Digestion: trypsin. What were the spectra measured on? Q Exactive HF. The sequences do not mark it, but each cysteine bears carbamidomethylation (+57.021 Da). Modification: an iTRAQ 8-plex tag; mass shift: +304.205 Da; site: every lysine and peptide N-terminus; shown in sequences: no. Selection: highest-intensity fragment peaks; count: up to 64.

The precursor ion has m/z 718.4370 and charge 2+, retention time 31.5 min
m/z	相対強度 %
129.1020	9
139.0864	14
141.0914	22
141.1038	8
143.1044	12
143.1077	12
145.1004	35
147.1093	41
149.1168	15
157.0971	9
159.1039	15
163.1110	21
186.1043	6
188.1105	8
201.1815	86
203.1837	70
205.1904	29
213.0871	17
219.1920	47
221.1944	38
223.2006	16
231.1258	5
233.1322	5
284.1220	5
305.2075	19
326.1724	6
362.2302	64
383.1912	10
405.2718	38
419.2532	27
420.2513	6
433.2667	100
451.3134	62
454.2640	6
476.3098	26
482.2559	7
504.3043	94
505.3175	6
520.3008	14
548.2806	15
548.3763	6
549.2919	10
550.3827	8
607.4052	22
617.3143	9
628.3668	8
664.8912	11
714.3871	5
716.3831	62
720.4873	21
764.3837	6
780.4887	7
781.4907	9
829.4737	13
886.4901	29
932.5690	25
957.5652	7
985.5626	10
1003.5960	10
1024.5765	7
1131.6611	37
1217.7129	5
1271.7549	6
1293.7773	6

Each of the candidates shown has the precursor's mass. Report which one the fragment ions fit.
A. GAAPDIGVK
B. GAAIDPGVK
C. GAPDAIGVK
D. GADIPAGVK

Selected: A, GAAPDIGVK. Matching b and y ions: 13 for A, 11 for B, 11 for C and 9 for D.

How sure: 99%
Identified fragments: 451.3134 y1 | 550.3827 y2 | 607.4052 y3 | 720.4873 y4 | 932.5690 y6 | 1003.5960 y7 | 362.2302 b1 | 433.2667 b2 | 504.3043 b3 | 716.3831 b5 | 829.4737 b6 | 886.4901 b7 | 985.5626 b8 | 405.2718 a2 | 476.3098 a3 | 957.5652 a8 | 129.1020 internal GV-CO | 157.0971 internal GV | 213.0871 internal PD | 284.1220 internal APD | 383.1912 internal PDIG | 482.2559 internal PDIGV